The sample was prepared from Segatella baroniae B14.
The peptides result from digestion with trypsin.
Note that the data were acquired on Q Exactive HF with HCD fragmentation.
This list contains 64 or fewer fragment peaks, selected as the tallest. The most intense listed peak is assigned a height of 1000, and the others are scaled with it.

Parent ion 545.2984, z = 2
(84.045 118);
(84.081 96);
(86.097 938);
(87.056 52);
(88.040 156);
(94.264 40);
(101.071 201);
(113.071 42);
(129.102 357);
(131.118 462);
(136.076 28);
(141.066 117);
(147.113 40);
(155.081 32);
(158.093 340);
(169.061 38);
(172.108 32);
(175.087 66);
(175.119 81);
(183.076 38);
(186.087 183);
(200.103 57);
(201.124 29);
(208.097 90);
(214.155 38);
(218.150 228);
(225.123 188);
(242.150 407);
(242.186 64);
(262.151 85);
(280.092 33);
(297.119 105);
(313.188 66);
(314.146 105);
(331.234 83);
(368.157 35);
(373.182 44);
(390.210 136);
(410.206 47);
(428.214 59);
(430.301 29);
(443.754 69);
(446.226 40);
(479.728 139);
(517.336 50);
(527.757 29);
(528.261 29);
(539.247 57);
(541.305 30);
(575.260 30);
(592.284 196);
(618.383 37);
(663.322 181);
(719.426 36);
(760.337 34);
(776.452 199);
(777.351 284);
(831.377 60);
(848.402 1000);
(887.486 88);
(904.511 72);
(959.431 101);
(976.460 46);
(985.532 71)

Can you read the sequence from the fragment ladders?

Since the precursor at m/z 545.2984 has charge 2+, its neutral mass is 1088.582 Da.

y ladder as read from the C-terminus, with water plus a proton (19.018) as the base:
y2 218.150: +199.132 = a gap, perhaps A + K
y3 331.234: +113.084 = L/I
y4 430.301: +99.067 = V
y5 517.336: +87.035 = S
y6 618.383: +101.047 = T
y7 719.426: +101.043 = T
y8 776.452: +57.026 = G
y9 904.511: +128.059 = Q
The last y ion falls 185.08 short of MH+, which corresponds to a gap, perhaps A + N, or G + Q

b-ion ladder, read starting at the N-terminus, from a single proton (1.007):
b2 186.087: +185.080 = a gap, perhaps A + N, or G + Q
b3 314.146: +128.059 = Q

Reading, N- to C-terminus: [gap 185.080]QGTTSVL[gap 199.132] (unresolved stretches are given as masses). Read L as L or I.

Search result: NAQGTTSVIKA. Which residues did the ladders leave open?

185.080: NA, 185.080 by calculation
199.132: KA, 199.132 by calculation
The peptide's calculated mass is 1088.583 Da.

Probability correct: 0.99
Fragment assignments:
Imm-Q-NH3 84.045
Imm-K-NH3 84.081
Imm-L/I 86.097
a1+ 87.056
Imm-Q 101.071
a2+ 158.093
b2-NH3+ 169.061
b2+ 186.087
y2-NH3+ 201.124
y2+ 218.150
b3-NH3+ 297.119
b3+ 314.146
y3+ 331.234
y4+ 430.301
y9-H2O++ 443.754
y5+ 517.336
y6+ 618.383
y7+ 719.426
y8+ 776.452
y9-NH3+ 887.486
y9+ 904.511